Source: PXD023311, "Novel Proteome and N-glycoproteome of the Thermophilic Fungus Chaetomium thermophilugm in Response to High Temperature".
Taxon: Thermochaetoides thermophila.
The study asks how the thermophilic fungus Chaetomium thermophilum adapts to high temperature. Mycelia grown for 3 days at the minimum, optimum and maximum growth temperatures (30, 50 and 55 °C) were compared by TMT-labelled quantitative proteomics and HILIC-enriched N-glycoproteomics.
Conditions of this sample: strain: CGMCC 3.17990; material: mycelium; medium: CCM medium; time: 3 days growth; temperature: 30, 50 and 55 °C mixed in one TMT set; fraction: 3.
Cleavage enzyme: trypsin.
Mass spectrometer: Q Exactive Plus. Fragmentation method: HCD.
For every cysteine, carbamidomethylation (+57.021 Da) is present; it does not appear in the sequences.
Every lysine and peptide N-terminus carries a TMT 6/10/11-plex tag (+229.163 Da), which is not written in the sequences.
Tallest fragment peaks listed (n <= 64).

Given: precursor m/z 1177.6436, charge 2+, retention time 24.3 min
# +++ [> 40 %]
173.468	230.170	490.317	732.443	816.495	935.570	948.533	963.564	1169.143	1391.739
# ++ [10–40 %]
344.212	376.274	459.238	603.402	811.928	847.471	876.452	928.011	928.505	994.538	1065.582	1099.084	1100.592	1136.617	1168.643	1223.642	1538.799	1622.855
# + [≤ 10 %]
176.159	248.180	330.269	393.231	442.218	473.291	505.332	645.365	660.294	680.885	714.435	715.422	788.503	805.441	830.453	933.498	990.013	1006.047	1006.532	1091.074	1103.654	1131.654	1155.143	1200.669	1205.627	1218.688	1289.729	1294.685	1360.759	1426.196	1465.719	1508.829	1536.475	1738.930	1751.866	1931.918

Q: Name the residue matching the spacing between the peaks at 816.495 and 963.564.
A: A gap of 147.069 fits phenylalanine (F), residue mass 147.068.

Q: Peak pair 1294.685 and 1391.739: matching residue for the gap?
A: Taking the difference yields 97.054, in agreement with proline (P), residue mass 97.053.

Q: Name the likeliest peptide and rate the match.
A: NDKFPASAAFDEINK
Assignment confidence: 0.99

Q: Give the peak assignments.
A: 230.170 cleaved tag | 963.564 b4 | 732.443 y4 | 1169.143 precursor-NH3 2+ | 1391.739 y11 | 490.317 y2 | 816.495 b3 | 948.533 y13 2+ | 935.570 a4 | 376.274 y1 | 459.238 b2 | 603.402 y3 | 1622.855 b11 | 1168.643 precursor-H2O 2+ | 876.452 b12 2+ | 811.928 b11 2+ | 994.538 y6 | 1065.582 y7 | 847.471 y5 | 1538.799 y12 | 1136.617 y8 | 1223.642 y9 | 344.212 b1 | 1360.759 b9 | 788.503 a3 | 1131.654 b6 | 714.435 y4-H2O | 1289.729 b8 | 715.422 y4-NH3 | 1294.685 y10 | 1006.047 y14 2+ | 990.013 b14 2+ | 680.885 b9 2+ | 473.291 y2-NH3 | 505.332 KF internal | 1200.669 b7-H2O | 1205.627 y9-H2O | 1103.654 a6 | 1218.688 b7 | 645.365 b8 2+

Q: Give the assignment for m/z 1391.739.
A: The ion y11 gives the peak at m/z 1391.739; it corresponds to the last 11 residues (PASAAFDEINK), charge 1+.

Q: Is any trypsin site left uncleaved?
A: No cut occurred after K3, so the count is 1.

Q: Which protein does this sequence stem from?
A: Putative lipid transfer protein (CTHT_0052550, G0SDP8, Chaetomium thermophilum), residues 5 to 19.